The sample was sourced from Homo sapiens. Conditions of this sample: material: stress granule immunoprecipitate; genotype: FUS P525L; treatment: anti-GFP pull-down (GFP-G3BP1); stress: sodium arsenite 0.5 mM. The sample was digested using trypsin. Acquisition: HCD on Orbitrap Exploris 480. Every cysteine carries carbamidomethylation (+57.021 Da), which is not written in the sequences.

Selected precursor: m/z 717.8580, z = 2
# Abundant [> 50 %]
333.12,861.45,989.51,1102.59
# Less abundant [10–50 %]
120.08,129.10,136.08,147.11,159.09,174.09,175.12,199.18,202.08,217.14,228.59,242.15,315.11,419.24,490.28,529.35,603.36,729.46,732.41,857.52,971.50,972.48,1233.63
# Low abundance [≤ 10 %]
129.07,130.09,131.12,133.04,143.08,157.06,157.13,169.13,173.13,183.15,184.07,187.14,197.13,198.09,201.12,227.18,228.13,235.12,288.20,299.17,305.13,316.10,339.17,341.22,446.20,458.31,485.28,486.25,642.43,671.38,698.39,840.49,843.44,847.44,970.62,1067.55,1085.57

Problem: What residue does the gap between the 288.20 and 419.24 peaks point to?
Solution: gap=131.04; residue=methionine (M); residue mass=131.04

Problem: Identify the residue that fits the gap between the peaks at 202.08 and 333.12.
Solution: Spacing 131.04 -> methionine (M), residue mass 131.04.

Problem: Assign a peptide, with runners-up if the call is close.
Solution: NSMLQEEIAMLR, high, 99%

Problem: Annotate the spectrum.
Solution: a2 = 174.09, y1 = 175.12, b2-18 = 184.07, b2 = 202.08, internal LQ = 242.15, y2 = 288.20, a3 = 305.13, b3-18 = 315.11, b3-17 = 316.10, b3 = 333.12, y3 = 419.24, b4 = 446.20, y8-18(2+) = 486.25, y4 = 490.28, y5 = 603.36, y6 = 732.41, y7-18 = 843.44, y7 = 861.45, y8-18 = 971.50, y8-17 = 972.48, y8 = 989.51, y9-17 = 1085.57, y9 = 1102.59, y10 = 1233.63